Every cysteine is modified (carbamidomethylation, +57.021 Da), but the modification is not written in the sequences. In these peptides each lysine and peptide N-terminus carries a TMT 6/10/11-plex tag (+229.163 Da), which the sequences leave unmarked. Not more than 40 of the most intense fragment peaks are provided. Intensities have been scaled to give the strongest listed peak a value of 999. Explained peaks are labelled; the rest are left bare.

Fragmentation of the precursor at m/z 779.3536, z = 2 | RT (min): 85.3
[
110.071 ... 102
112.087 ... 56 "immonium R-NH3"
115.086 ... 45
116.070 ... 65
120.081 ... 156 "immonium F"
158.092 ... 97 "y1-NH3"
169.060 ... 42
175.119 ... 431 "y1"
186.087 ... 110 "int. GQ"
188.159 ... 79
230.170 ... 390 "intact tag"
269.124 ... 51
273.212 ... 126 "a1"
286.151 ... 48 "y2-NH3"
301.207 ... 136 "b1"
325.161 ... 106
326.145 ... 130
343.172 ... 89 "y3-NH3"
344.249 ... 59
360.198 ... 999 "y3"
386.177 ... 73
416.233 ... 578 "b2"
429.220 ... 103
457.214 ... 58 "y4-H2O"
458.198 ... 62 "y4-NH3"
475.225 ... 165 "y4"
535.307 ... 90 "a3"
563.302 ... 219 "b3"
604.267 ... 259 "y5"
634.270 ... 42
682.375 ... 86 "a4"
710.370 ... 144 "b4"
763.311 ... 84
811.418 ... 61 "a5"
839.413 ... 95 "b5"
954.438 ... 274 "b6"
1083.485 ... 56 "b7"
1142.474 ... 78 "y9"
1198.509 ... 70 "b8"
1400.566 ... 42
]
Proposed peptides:
1. ADFFEDEN(+0.98)GQR - near certain
Modifications: deamidation on N8 | Mass error: -1.3 ppm | Protein match: Fatty acid CoA ligase Acsl3 (ACSL3, O95573) | Protein's organism: Homo sapiens | Order taken from the database: G9-Q10

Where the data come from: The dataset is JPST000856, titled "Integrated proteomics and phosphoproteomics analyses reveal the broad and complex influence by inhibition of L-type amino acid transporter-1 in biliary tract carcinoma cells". Organism: Homo sapiens. Cleaved with trypsin. The mass spectrometer used for acquisition was Q Exactive.